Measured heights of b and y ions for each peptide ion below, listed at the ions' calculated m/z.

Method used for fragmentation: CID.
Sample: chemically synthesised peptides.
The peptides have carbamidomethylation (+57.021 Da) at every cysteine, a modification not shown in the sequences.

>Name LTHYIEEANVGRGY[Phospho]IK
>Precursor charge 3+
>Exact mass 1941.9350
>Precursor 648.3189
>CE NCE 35
#Ion m/z | I(rel) | ion
352.198 | 100 | b3
515.261 | 100 | b4
529.263 | 125 | y9(2+)
585.793 | 75 | b10(2+)
593.784 | 75 | y10(2+)
614.304 | 125 | b11(2+)
628.345 | 150 | b5
658.306 | 50 | y11(2+)
714.848 | 300 | y12(2+)
773.371 | 50 | y6
796.379 | 1000 | y13(2+)
842.380 | 50 | b14(2+)
864.909 | 400 | y14(2+)
886.430 | 50 | b7
898.922 | 125 | b15(2+)
915.433 | 50 | y15(2+)
$$$$

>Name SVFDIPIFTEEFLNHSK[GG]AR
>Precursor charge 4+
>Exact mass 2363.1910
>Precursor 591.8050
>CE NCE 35
#Ion m/z | I(rel) | ion
187.108 | 30 | b2
482.576 | 20 | y11(3+)
531.599 | 20 | y12(3+)
543.794 | 30 | y8(2+)
562.287 | 20 | b5
575.326 | 20 | y4
601.644 | 90 | y14(3+)
608.315 | 30 | y9(2+)
672.836 | 20 | y10(2+)
677.681 | 30 | y16(3+)
723.360 | 40 | y11(2+)
726.704 | 1000 | y17(3+)
772.424 | 10 | b7
796.894 | 30 | y12(2+)
901.963 | 100 | y14(2+)
958.505 | 20 | y15(2+)
$$$$

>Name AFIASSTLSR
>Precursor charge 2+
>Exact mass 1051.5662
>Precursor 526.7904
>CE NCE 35
#Ion m/z | I(rel) | ion
175.119 | 50 | y1
219.113 | 380 | b2
262.151 | 220 | y2
332.197 | 470 | b3
361.196 | 10 | y7(2+)
375.235 | 200 | y3
403.234 | 400 | b4
417.738 | 340 | y8(2+)
476.283 | 180 | y4
490.266 | 240 | b5
491.272 | 110 | y9(2+)
563.315 | 310 | y5
577.298 | 70 | b6
650.347 | 850 | y6
678.346 | 40 | b7
721.384 | 1000 | y7
791.430 | 110 | b8
834.468 | 590 | y8
878.462 | 50 | b9
$$$$

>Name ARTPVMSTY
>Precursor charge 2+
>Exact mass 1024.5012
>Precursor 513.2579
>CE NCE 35
#Ion m/z | I(rel) | ion
182.081 | 333 | y1
283.129 | 407 | y2
329.193 | 74 | b3
370.161 | 333 | y3
422.721 | 556 | b8(2+)
501.201 | 259 | y4
525.314 | 444 | b5
656.355 | 1000 | b6
697.323 | 111 | y6
743.387 | 593 | b7
798.370 | 74 | y7
844.435 | 889 | b8
$$$$

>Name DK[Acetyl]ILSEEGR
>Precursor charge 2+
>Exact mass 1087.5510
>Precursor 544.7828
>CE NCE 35
#Ion m/z | I(rel) | ion
232.140 | 60 | y2
286.140 | 560 | b2
300.174 | 80 | b5(2+)
361.183 | 100 | y3
399.224 | 790 | b3
402.217 | 30 | y7(2+)
487.269 | 30 | y8(2+)
490.226 | 150 | y4
512.308 | 430 | b4
577.258 | 610 | y5
599.340 | 60 | b5
690.342 | 1000 | y6
728.383 | 30 | b6
803.426 | 720 | y7
857.425 | 50 | b7
914.447 | 20 | b8
$$$$

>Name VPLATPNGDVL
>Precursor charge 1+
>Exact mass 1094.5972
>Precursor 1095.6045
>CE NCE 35
#Ion m/z | I(rel) | ion
482.297 | 60 | b5
517.262 | 10 | y5
579.350 | 20 | b6
614.314 | 810 | y6
693.393 | 40 | b7
715.362 | 320 | y7
750.414 | 60 | b8
786.399 | 70 | y8
865.441 | 410 | b9
899.483 | 50 | y9
964.510 | 1000 | b10
996.536 | 130 | y10
$$$$

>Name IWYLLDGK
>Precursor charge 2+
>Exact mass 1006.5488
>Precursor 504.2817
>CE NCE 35
#Ion m/z | I(rel) | ion
204.134 | 30 | y2
273.168 | 10 | y5(2+)
300.171 | 360 | b2
319.161 | 30 | y3
432.245 | 60 | y4
447.740 | 20 | y7(2+)
463.234 | 60 | b3
545.329 | 100 | y5
576.318 | 30 | b4
689.402 | 20 | b5
708.393 | 1000 | y6
804.429 | 30 | b6
894.472 | 80 | y7
$$$$

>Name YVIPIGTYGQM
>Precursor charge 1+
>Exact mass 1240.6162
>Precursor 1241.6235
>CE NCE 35
#Ion m/z | I(rel) | ion
586.360 | 10 | b5
656.271 | 60 | y6
744.429 | 20 | b7
866.408 | 1000 | y8
907.492 | 80 | b8
964.514 | 30 | b9
979.492 | 200 | y9
1092.572 | 160 | b10
$$$$

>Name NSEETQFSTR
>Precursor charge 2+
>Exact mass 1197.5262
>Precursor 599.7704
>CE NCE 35
#Ion m/z | I(rel) | ion
175.119 | 30 | y1
202.082 | 230 | b2
276.167 | 190 | y2
331.125 | 220 | b3
363.199 | 610 | y3
460.167 | 280 | b4
499.233 | 70 | y8(2+)
510.267 | 850 | y4
542.749 | 370 | y9(2+)
561.215 | 150 | b5
638.326 | 430 | y5
689.274 | 310 | b6
739.373 | 900 | y6
836.342 | 280 | b7
868.416 | 1000 | y7
923.374 | 110 | b8
997.458 | 700 | y8
1024.422 | 40 | b9
1084.491 | 20 | y9
$$$$

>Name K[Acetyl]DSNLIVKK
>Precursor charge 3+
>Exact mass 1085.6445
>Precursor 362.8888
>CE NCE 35
#Ion m/z | I(rel) | ion
147.113 | 70 | y1
187.642 | 30 | y3(2+)
244.111 | 130 | b4(2+)
275.208 | 80 | y2
286.140 | 110 | b2
300.653 | 70 | b5(2+)
357.195 | 190 | b6(2+)
373.172 | 20 | b3
374.276 | 1000 | y3
401.263 | 330 | y7(2+)
458.777 | 330 | y8(2+)
470.777 | 30 | b8(2+)
487.360 | 910 | y4
600.444 | 850 | y5
713.383 | 30 | b6
812.451 | 10 | b7
$$$$